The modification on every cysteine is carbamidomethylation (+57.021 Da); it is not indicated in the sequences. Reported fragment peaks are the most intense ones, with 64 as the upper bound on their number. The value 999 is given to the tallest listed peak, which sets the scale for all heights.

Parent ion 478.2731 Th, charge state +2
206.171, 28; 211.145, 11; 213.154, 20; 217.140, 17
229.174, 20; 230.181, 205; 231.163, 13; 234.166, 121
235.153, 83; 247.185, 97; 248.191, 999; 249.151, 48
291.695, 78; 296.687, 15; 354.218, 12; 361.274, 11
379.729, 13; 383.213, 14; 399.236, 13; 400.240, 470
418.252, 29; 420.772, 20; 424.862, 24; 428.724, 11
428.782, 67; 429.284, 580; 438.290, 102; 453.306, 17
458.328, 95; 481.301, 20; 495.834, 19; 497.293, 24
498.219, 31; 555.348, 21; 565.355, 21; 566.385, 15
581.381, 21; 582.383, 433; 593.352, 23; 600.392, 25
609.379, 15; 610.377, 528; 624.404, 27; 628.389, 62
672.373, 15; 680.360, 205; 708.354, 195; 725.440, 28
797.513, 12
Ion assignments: 248.191 is y2 +PK[+4.0251] | 361.274 is y3 +L | 458.328 is y4 +P | 234.166 is b2 +R[+6.0201]A | 498.219 is b4 +PS[+79.9663] | 708.354 is b6 +PL | 230.181 is y2-H2O | 231.163 is y2-NH3 | 624.404 is y6-H3PO4 | 217.140 is b2-NH3 | 400.240 is b4-H3PO4 | 497.293 is b5-H3PO4 | 249.151 is b5-H3PO4++ | 610.377 is b6-H3PO4 | 354.218 is b7-H3PO4++ | 206.171 is a2 | 680.360 is a6 | 429.284 is precursor-H3PO4++ | 211.145 is int. PL
First choice: R[+6.0201]APS[+79.9663]PLPK[+4.0251]
Match probability: 99%
Elemental formula: C33[13C]6H65[2H]4N12O13P
Explained intensity: 73%
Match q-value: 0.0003
Residues whose order the peaks leave open: R1-A2, P3-S4, P7-K8

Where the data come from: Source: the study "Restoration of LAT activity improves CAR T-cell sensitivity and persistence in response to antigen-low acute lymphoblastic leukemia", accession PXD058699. The biological source of the sample is Homo sapiens. The sample: strain: Jurkat (CD22BBz CAR clone) co-incubated with NALM6; material: cells; time: 15 min co-incubation; extract: phosphopeptides (TiO2 and Fe-NTA enrichment); fraction: high pH fraction 6. Digestion enzyme: trypsin. Instrument: Q Exactive HF-X (fragmentation by HCD).